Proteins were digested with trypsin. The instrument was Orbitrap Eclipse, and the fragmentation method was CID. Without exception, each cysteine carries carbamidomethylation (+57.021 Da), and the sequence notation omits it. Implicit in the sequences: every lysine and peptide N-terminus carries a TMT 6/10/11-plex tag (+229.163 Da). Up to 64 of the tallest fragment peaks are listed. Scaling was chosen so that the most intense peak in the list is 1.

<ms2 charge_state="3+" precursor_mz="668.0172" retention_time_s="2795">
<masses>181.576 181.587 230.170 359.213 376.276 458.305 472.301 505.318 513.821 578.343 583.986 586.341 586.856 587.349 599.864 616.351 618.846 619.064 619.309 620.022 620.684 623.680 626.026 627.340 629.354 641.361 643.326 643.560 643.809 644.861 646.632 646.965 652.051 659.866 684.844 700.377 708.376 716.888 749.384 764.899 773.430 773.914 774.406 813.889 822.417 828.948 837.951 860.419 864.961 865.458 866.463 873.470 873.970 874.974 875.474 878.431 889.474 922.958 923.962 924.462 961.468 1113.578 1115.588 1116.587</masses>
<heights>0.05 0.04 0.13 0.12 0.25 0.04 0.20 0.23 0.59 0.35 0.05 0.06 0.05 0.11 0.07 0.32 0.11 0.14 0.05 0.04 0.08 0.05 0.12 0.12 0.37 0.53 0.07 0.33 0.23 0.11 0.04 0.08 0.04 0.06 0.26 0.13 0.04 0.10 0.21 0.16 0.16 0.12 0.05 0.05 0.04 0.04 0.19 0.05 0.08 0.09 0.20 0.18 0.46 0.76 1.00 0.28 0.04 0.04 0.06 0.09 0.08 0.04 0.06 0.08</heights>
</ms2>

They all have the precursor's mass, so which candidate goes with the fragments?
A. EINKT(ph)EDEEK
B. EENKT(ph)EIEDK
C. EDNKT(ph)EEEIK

A (EINKT(ph)EDEEK). Matched b and y ions stand at 10 for A, 4 for B and 5 for C.

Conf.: 99%
Fragment annotation: 376.276 = y1 | 505.318 = y2 | 749.384 = y4 | 878.431 = y5 | 822.417 = y9++ | 359.213 = b1 | 472.301 = b2 | 586.341 = b3 | 684.844 = b7++ | 813.889 = b9++ | 616.351 = y3-H2O | 860.419 = y5-H2O | 961.468 = y6-H3PO4 | 659.866 = y7-H3PO4++ | 716.888 = y8-H3PO4++ | 773.430 = y9-H3PO4++ | 513.821 = b5-H3PO4++ | 578.343 = b6-H3PO4++ | 700.377 = b8-H3PO4++ | 764.899 = b9-H3PO4++ | 230.170 = whole tag